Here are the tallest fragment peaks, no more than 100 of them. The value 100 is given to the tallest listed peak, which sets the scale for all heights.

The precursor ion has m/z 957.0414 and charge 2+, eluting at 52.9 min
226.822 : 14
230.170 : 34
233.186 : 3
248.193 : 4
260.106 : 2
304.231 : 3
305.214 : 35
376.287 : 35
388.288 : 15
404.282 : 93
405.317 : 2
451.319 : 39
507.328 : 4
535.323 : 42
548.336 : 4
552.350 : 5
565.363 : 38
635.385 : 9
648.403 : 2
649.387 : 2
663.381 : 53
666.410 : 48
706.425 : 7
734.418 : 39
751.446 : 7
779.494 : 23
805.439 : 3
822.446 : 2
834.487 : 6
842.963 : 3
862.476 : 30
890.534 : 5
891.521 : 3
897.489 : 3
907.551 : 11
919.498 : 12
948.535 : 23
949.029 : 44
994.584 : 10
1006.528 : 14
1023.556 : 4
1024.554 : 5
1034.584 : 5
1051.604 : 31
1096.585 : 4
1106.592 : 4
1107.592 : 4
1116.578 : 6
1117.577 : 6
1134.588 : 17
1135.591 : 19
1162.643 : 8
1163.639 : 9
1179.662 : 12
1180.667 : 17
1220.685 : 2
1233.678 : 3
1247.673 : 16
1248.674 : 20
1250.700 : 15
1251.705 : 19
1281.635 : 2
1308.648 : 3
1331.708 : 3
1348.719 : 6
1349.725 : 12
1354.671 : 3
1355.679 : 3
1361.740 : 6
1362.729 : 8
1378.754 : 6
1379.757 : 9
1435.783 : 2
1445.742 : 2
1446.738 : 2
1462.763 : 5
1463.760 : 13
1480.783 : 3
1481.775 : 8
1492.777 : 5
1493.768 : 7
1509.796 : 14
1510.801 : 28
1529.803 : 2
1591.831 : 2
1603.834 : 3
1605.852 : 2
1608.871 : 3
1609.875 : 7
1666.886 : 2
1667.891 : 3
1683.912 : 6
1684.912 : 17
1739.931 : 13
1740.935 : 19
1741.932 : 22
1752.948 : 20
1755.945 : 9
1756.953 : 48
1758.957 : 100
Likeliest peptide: (tmtpro)-VMQAQGSQLTNK(tmtpro) (prob. 0.99)
Chemical formula: C69[13C]14H143N19[15N]4O25S
Precursor error: -0.8 ppm
Backbone bonds with an ion: 11 of 11
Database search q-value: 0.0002
Precursor neutral mass: 1912.068 Da
Assignments:
internal-MQ 260.106
tag ion 305.214
a1 376.287
b1 404.282
y1 451.319
a2 507.328
b2 535.323
y2-NH3 548.336
y2 565.363
a3 635.385
y3-H2O 648.403
y3-NH3 649.387
b3 663.381
y3 666.410
a4 706.425
b4 734.418
y4 779.494
a5 834.487
b5 862.476
y5 907.551
b6 919.498
precursor-NH3++ 948.535
precursor-NH3++ 13C 949.029
y6 994.584
b7 1006.528
y7-NH3 1034.584
y7 1051.604
a8 1106.592
a8 13C 1107.592
b8-H2O 1116.578
b8-H2O 13C 1117.577
b8 1134.588
b8 13C 1135.591
y8-NH3 1162.643
y8-NH3 13C 1163.639
y8 1179.662
y8 13C 1180.667
y9-NH3 1233.678
b9 1247.673
b9 13C 1248.674
y9 1250.700
y9 13C 1251.705
b10 1348.719
y10-NH3 1361.740
y10 1378.754
y10 13C 1379.757
b11-NH3 1445.742
b11-NH3 13C 1446.738
b11 1462.763
y11-NH3 1492.777
y11-NH3 13C 1493.768
y11 1509.796

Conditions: Digestion enzyme: trypsin. Instrument | Orbitrap Fusion Lumos.